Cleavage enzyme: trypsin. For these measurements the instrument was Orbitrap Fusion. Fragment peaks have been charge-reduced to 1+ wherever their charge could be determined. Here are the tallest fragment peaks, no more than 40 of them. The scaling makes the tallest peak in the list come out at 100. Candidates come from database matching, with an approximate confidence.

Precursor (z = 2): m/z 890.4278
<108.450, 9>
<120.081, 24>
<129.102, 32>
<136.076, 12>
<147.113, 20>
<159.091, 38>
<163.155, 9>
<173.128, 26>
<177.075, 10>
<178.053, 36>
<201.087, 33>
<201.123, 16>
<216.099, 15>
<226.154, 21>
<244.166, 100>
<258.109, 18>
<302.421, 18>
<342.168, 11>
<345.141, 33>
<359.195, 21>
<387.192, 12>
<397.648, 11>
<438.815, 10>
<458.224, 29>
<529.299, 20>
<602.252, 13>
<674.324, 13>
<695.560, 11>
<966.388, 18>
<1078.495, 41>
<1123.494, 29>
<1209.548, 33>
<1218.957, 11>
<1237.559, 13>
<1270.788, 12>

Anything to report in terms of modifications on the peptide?
No.

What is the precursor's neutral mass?
It is 1778.841 Da, since (m/z − 1.00728) × 2 gives that value.

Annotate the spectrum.
imm(F) (120.081); y1-H2O+ (129.102); y1+ (147.113); a2+ (173.128); EA internal (201.087); b2+ (201.123); y2-H2O+ (226.154); y2+ (244.166); GEA internal (258.109); y3-NH3+ (342.168); SGEA internal (345.141); y3+ (359.195); b4+ (387.192); b5+ (458.224); y5+ (529.299); y10+ (1078.495); y11+ (1209.548)

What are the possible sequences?
LSGEALMGSEEFGIDPK
Confidence: 0.99

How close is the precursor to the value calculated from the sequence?
Calculated m/z 890.4271 implies an error of +0.8 ppm.

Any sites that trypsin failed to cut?
None were missed.

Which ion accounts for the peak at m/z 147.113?
Ion: y1+. m/z: 147.113. Corresponds to the last residue (K), charge 1+.

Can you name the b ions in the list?
b2, b4 and b5.